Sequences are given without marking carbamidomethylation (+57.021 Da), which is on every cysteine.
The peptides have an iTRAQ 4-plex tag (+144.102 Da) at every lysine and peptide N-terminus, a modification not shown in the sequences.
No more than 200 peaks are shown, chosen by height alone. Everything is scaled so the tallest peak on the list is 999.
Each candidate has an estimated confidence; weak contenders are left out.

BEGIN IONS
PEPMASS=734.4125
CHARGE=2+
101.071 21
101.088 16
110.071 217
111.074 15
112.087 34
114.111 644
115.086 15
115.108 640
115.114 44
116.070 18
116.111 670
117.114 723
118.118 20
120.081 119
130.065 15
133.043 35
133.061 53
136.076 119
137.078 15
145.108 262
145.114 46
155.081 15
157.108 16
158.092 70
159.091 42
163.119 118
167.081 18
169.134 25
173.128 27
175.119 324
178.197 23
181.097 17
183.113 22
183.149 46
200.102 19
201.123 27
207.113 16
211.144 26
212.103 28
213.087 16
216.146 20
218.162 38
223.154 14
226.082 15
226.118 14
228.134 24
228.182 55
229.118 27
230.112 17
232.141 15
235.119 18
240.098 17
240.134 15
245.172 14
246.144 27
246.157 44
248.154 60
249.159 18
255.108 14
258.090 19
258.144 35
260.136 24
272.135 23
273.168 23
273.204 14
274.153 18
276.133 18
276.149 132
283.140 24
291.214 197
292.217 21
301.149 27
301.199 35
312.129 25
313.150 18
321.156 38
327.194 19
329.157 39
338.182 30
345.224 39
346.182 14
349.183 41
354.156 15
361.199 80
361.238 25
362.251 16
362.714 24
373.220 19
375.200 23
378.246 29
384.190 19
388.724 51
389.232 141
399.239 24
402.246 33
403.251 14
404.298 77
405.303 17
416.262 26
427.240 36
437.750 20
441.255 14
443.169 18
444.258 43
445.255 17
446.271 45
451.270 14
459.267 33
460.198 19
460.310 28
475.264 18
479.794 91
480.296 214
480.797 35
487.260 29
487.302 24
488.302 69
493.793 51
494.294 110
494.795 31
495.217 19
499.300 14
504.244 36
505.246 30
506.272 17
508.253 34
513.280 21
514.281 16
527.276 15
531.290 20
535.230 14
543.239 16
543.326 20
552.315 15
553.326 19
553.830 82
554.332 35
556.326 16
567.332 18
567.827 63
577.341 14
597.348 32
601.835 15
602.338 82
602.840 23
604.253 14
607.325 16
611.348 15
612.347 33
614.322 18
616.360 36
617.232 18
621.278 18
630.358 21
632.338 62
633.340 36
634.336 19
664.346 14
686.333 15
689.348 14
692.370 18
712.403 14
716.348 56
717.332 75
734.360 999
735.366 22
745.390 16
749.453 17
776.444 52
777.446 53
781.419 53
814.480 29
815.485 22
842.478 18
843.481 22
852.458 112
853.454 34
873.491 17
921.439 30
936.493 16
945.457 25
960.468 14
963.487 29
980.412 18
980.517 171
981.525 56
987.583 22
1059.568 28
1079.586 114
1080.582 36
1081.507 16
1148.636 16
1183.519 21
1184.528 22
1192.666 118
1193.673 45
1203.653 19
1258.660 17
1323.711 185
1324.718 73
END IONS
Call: MLVQATQTIYR (0.99)
Modifications: only the fixed ones
Molecular formula: C62[13C]3H110N17[15N]O18S
Mass error: +4.6 ppm
Bond coverage: 9 of 10
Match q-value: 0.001
Protein's organism: Mus musculus
Order taken from the database: T6-Q7
Ions assigned: Q immonium = 101.071; R-NH3 immonium = 112.087; tag reporter = 114.111; tag reporter = 115.108; tag reporter = 115.114; tag reporter = 116.111; tag reporter = 117.114; tag reporter iso1 = 118.118; Y immonium = 136.076; Y immonium iso1 = 137.078; whole tag = 145.108; y1-H2O = 157.108; y1-NH3 = 158.092; y1 = 175.119; a1 = 248.154; a1 iso1 = 249.159; b1 = 276.149; int(QAT-H2O) = 283.140; int(QAT) = 301.149; y2-NH3 = 321.156; y2 = 338.182; a2 = 361.238; b2 = 389.232; y3 = 451.270; a3 = 460.310; b3 = 488.302; y9-H2O++ = 531.290; y4 = 552.315; b4 = 616.360; y6 = 781.419; y7 = 852.458; y7 iso1 = 853.454; y8-NH3 = 963.487; y8 = 980.517; y8 iso1 = 981.525; y9 = 1079.586; y9 iso1 = 1080.582; y10 = 1192.666; y10 iso1 = 1193.673

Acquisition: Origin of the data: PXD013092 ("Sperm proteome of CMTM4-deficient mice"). Sample from Mus musculus. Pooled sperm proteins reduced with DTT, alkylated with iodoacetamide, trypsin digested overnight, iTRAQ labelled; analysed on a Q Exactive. Cleaved with trypsin. Acquisition instrument: Q Exactive.